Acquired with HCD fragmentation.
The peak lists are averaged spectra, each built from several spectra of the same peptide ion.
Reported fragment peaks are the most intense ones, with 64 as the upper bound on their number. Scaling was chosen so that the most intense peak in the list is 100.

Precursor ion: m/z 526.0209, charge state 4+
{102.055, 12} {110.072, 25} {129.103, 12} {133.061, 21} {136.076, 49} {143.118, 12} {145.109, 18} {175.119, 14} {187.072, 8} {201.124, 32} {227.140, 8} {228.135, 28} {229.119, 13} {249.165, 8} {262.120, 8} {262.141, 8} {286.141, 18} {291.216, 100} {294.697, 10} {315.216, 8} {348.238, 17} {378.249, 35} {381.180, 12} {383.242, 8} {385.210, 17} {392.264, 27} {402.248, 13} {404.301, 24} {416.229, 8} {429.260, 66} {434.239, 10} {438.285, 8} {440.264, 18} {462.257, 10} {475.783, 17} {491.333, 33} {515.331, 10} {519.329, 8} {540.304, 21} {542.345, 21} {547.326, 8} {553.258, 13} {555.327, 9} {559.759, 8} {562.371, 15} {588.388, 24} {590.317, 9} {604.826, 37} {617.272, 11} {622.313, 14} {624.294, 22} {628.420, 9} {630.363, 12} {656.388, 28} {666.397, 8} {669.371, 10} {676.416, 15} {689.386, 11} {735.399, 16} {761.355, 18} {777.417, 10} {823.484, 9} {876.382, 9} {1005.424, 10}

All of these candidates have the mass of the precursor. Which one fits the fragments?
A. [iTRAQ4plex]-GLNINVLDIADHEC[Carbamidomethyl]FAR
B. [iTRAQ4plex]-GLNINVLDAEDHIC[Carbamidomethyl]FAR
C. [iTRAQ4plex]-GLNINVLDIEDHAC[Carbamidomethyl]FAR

Answer: C
Matched b and y ions per candidate: 9 for A, 8 for B and 13 for C.

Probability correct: 99%
Ions assigned: b3+ (429.260), b5+ (656.388), imm(H) (110.072), y5+ (624.294), b4+ (542.345), y6+ (761.355), whole tag (145.109), y1+ (175.119), y4+ (553.258), y6++ (381.180), imm(E) (102.055), y10++ (617.272), y8+ (1005.424), y7+ (876.382), b2+ (315.216), y9++ (559.759)